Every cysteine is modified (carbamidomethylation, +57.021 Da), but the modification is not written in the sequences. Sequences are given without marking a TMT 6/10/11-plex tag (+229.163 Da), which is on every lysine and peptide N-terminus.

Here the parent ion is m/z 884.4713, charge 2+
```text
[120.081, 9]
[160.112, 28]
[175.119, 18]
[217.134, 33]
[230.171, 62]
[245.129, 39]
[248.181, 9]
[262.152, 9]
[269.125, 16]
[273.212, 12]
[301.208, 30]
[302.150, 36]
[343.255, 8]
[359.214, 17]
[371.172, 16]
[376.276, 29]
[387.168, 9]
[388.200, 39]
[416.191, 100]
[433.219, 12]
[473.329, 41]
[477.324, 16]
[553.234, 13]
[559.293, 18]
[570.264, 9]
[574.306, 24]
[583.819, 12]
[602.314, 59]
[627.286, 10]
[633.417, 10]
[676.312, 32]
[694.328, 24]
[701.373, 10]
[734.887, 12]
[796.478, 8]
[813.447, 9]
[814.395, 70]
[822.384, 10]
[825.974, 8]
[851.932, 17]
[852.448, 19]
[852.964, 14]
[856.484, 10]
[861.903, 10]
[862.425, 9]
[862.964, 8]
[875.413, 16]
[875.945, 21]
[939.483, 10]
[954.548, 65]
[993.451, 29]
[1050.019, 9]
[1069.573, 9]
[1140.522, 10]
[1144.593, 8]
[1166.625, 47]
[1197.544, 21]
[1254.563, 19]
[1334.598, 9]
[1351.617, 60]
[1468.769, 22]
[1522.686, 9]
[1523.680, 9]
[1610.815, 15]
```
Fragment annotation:
376.276: y1 +K
477.324: y2 +T
633.417: y4 +GV
796.478: y5 +Y
954.548: y7 +SA
1069.573: y8 +N(deam)
1166.625: y9 +P
583.819: y9 2+
359.214: b1 +E
602.314: b3 +GW
814.395: b5 +PN(deam)
230.171: cleaved tag
Best candidate: EGWPN(deam)SAYGVTK (confident, 99%)
PTMs: deamidation on N5
Molecular formula: C75[13C]8H124N16[15N]2O24
Monoisotopic mass: 1766.9245 Da
Error: +2.0 ppm
Intensity explained: 29%
Backbone bonds with an ion: 8 of 11
Observed mass: 1766.928 Da
Residues whose order the peaks leave open: G2-W3, S6-A7, G9-V10

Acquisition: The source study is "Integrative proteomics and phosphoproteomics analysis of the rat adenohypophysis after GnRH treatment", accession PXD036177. Sample organism: Rattus norvegicus. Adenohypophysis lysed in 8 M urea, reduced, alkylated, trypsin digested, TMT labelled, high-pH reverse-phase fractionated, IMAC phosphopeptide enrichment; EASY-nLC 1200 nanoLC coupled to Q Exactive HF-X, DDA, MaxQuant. Sample conditions: material: adenohypophysis; multiplexed conditions: negative control and GnRH (gonadorelin) treated. Proteins were proteolysed with trypsin. The peptide ions were fragmented by HCD.